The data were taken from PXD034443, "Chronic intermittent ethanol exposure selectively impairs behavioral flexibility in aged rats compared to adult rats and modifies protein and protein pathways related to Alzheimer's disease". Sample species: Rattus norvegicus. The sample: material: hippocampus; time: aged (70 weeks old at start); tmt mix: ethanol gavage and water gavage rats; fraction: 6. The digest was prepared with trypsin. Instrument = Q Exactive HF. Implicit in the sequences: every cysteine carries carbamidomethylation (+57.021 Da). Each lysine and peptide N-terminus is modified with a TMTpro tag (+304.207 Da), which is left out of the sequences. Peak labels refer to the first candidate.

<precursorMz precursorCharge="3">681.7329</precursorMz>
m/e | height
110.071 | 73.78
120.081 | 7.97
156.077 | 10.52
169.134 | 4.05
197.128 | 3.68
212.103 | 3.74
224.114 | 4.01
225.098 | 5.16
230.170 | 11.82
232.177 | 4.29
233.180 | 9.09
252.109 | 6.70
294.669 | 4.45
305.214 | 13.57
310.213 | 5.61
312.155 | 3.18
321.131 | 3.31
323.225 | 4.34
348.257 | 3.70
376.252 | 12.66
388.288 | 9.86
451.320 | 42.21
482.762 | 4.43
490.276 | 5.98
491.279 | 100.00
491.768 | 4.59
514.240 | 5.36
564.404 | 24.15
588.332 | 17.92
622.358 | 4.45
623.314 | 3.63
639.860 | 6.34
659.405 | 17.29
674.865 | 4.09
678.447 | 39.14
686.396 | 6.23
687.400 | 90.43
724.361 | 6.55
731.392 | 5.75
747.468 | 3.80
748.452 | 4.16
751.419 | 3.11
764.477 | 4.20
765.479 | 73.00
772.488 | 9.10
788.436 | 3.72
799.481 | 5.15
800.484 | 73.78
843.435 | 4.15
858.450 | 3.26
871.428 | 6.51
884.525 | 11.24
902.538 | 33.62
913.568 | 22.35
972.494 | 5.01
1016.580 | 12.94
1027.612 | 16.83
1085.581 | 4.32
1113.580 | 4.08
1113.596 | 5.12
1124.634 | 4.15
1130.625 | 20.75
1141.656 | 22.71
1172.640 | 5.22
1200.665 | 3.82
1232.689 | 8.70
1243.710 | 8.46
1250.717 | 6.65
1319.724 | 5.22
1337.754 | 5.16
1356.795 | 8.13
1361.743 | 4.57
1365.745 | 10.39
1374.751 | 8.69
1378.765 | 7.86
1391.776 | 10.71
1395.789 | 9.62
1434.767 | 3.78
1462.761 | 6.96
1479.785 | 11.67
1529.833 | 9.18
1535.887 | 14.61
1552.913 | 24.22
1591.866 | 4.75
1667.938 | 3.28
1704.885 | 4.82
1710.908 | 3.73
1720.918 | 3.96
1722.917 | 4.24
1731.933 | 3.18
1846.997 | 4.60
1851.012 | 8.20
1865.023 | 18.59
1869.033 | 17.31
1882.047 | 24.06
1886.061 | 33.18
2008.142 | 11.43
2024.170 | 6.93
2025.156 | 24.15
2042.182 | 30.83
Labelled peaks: y1 451.320 | y2 564.404 | y3 678.447 | y4 765.479 | y5 902.538 | y6 1016.580 | y7 1130.625 | y8 1243.710 | y8^2 622.358 | y9 1356.795 | y11 1552.913 | y12 1667.938 | b1 376.252 | b2 491.279 | b3 588.332 | b4 687.400 | b5 800.484 | b6 913.568 | b7 1027.612 | b8 1141.656 | b9^2 639.860 | b10 1365.745 | b11 1479.785 | y4-H2O 747.468 | y4-NH3 748.452 | y5-H2O 884.525 | y7-NH3 1113.596 | y11-NH3 1535.887 | b8-NH3 1124.634 | b10-NH3^2 674.865 | b11-NH3 1462.761 | b11-H2O^2 731.392 | a1 348.257 | a4 659.405 | a5 772.488 | a10 1337.754 | internal PV-CO 169.134 | internal PV 197.128 | internal NH-CO 224.114 | internal HS 225.098 | internal NH 252.109 | internal PVL 310.213 | internal DPV 312.155 | immonium H 110.071 | tag ion 305.214
Candidate sequences:
  ADPVLLNNHSNLK (99%)
Modified residues: only the fixed ones
Intensity explained: 67%
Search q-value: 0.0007
Source protein: Cell cycle exit and neuronal differentiation protein 1 (Cend1, Q5FVI4)
Residues: 67-79
Species: Rattus norvegicus
Precursor neutral mass: 2042.177 Da